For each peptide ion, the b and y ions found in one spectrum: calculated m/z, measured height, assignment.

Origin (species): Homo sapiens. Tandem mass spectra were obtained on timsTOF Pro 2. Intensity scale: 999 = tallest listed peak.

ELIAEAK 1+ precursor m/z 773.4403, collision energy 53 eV
(531.314; 999) = y(5)
(627.335; 649) = b(6)
(556.298; 603) = b(5)
(356.218; 591) = b(3)
(427.255; 591) = b(4)
(418.230; 465) = y(4)
(644.398; 454) = y(6)
(218.150; 442) = y(2)
(243.134; 442) = b(2)
(347.193; 281) = y(3)

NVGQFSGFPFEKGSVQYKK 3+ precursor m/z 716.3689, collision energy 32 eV
(546.267; 999) = b(5)
(938.983; 762) = y(16)++
(655.859; 755) = y(11)++
(757.904; 739) = y(13)++
(607.332; 701) = y(10)++
(801.420; 679) = y(14)++
(967.494; 663) = y(17)++
(874.954; 648) = y(15)++
(1066.589; 648) = y(9)
(690.321; 564) = b(7)
(837.389; 458) = b(8)
(399.199; 374) = b(4)

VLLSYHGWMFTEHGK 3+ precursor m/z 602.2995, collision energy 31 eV
(615.280; 999) = y(10)++
(796.869; 926) = y(13)++
(696.811; 635) = y(11)++
(571.283; 484) = y(5)
(1092.493; 411) = y(9)
(740.327; 406) = y(12)++
(853.411; 364) = y(14)++
(956.499; 359) = b(8)
(341.193; 349) = y(3)
(1392.615; 333) = y(11)
(718.352; 276) = y(6)
(849.392; 229) = y(7)
(1035.472; 161) = y(8)
(1229.552; 52) = y(10)
(770.420; 47) = b(7)

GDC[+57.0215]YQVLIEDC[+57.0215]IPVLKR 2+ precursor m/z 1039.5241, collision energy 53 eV
(612.419; 999) = y(5)
(949.445; 539) = b(8)
(1000.561; 480) = y(8)
(836.361; 460) = b(7)
(1129.603; 460) = y(9)
(303.214; 380) = y(2)
(885.534; 373) = y(7)
(624.208; 286) = b(5)
(1355.771; 226) = y(11)
(1242.688; 213) = y(10)

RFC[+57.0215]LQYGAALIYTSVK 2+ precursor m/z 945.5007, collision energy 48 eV
(1067.509; 999) = b(9)
(434.261; 814) = y(4)
(597.324; 539) = y(5)
(868.413; 539) = b(6)
(1180.593; 520) = b(10)
(894.529; 479) = y(8)
(705.350; 395) = b(5)
(823.492; 317) = y(7)
(1293.677; 287) = b(11)
(1456.741; 275) = b(12)
(710.408; 251) = y(6)
(925.435; 221) = b(7)
(996.472; 138) = b(8)
(1644.820; 120) = b(14)
(1557.788; 60) = b(13)

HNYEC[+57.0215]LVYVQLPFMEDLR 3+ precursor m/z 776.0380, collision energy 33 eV
(454.221; 999) = y(7)++
(653.798; 779) = b(10)++
(574.792; 769) = y(9)++
(907.434; 604) = y(7)
(540.234; 380) = b(8)++
(415.172; 365) = b(3)
(1020.518; 340) = y(8)
(916.398; 325) = b(7)
(663.313; 300) = y(5)
(710.340; 290) = b(11)++
(1306.589; 270) = b(10)
(1247.645; 265) = y(10)
(758.866; 260) = b(12)++
(1079.462; 260) = b(8)
(704.246; 250) = b(5)
(817.330; 245) = b(6)
(810.381; 210) = y(6)
(1148.577; 145) = y(9)
(589.769; 140) = b(9)++
(458.703; 115) = b(7)++

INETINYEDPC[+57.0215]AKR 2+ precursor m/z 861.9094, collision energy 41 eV
(458.225; 999) = b(4)
(746.361; 769) = y(6)
(685.352; 735) = b(6)
(875.404; 735) = y(7)
(631.334; 723) = y(5)
(1152.510; 700) = y(9)
(1265.594; 643) = y(10)
(1038.467; 632) = y(8)
(1495.685; 609) = y(12)

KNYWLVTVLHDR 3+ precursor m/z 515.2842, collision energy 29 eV
(839.473; 999) = y(7)
(540.289; 658) = y(4)
(708.375; 551) = y(11)++
(453.248; 453) = b(7)++
(705.372; 439) = b(5)
(740.405; 395) = y(6)
(569.822; 346) = y(9)++
(427.205; 341) = y(3)
(592.288; 307) = b(4)
(651.354; 283) = y(10)++
(952.557; 258) = y(8)
(905.488; 239) = b(7)
(639.357; 219) = y(5)
(804.440; 190) = b(6)
(1004.556; 175) = b(8)

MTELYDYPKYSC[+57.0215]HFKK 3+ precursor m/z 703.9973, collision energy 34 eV
(818.385; 999) = y(12)++
(736.853; 938) = y(11)++
(939.448; 693) = y(14)++
(874.927; 582) = y(13)++
(362.138; 564) = b(3)
(597.808; 490) = y(9)++
(233.095; 447) = b(2)
(989.972; 386) = y(15)++
(360.187; 380) = y(5)++
(1097.556; 380) = y(8)
(679.340; 337) = y(10)++
(1357.672; 331) = y(10)
(1194.609; 147) = y(9)

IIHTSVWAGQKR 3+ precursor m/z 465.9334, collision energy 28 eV
(559.331; 999) = y(5)
(651.382; 947) = b(6)
(611.341; 851) = b(11)++
(431.272; 522) = y(3)
(488.294; 509) = y(4)
(466.259; 470) = y(8)++
(364.234; 419) = b(3)
(465.282; 406) = b(4)
(552.314; 335) = b(5)
(837.462; 309) = b(7)
(745.410; 239) = y(6)

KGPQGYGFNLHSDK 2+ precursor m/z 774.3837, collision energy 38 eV
(599.315; 999) = y(5)
(1137.532; 905) = y(10)
(468.257; 770) = b(5)
(349.172; 624) = y(3)
(631.320; 614) = b(6)
(860.426; 572) = y(7)
(1419.665; 479) = y(13)
(1199.596; 395) = b(11)
(917.448; 354) = y(8)
(835.410; 302) = b(8)
(1062.537; 208) = b(10)

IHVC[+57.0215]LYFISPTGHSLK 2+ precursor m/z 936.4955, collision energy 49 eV
(786.397; 999) = b(6)
(826.442; 668) = y(8)
(1522.772; 639) = y(13)
(350.219; 467) = b(3)
(484.288; 453) = y(4)
(541.309; 417) = y(5)
(510.249; 410) = b(4)
(933.465; 402) = b(7)
(739.410; 374) = y(7)
(1046.549; 352) = b(8)
(623.333; 323) = b(5)
(1249.658; 201) = y(11)
(1621.841; 93) = y(14)
(939.526; 65) = y(9)